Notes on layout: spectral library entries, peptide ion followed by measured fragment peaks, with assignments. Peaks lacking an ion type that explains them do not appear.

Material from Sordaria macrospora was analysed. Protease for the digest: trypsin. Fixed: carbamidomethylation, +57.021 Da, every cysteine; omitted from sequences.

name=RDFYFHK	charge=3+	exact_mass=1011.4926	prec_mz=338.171
ProductMz	Abund	Annotation
84.081	14	Imm-K-NH3
110.072	26	Imm-H
112.087	1	Imm-R-NH3
120.081	64	Imm-F
129.102	7	y1-H2O
130.087	6	y1-NH3
136.076	100	Imm-Y
147.113	7	y1
255.110	5	b2-NH3
257.142	6	int(FH-CO)
266.161	11	y2-H2O
272.135	74	b2
284.171	21	y2
285.135	46	int(FH)
391.209	21	a3
401.192	2	b3-H2O
413.228	2	y3-H2O
414.217	1	y3-NH3
419.204	54	b3
431.240	18	y3
448.199	2	int(YFH)
554.274	9	a4
582.268	10	b4
594.307	6	y4
701.339	4	a5
729.335	2	b5
Confidence: confident, 99%

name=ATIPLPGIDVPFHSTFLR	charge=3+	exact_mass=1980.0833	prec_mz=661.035
ProductMz	Abund	Annotation
145.097	3	a2
155.081	11	b2-H2O
173.093	5	b2
175.119	5	y1
183.149	29	int(IP-CO)
211.143	16	int(IP)
215.139	2	int(TI)
268.165	20	b3-H2O
286.138	2	int(GID)
365.223	1	b4-H2O
383.191	32	int(PGID)
478.297	1	b5-H2O
482.261	16	int(PGIDV)
536.322	2	y4
623.351	9	y5
694.869	2	y12++
743.396	24	y13++
760.404	12	y6
907.477	4	y7
987.503	2	y8-NH3
1004.530	100	y8
1103.608	15	y9
1218.623	16	y10
1388.717	3	y12
1389.720	3	y12 13C
1485.765	4	y13
Confidence: confident, 99%

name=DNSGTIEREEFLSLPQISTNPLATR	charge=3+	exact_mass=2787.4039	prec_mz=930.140
ProductMz	Abund	Annotation
198.124	2	int(PQ-CO)
215.139	2	int(TI)
226.118	17	int(PQ)
230.076	2	b2
243.133	2	int(IE)
330.180	2	y3-NH3
339.201	6	int(LPQ)
347.204	2	y3
557.342	7	y5
671.385	4	y6
731.334	1	b13-NH3++
772.429	8	y7
859.462	32	y8
873.406	3	b8
972.545	23	y9
1083.573	1	y10-NH3
1100.604	4	y10
1114.465	1	b10-NH3
1131.491	8	b10
1180.625	7	y11-NH3
1197.656	100	y11
1260.533	2	b11-H2O
1278.554	8	b11
1310.732	1	y12
1397.755	2	y13
1460.662	9	b13-H2O
1478.682	8	b13
1563.756	15	a14
1574.722	2	b14-NH3
1591.752	26	b14
Confidence: confident, 99%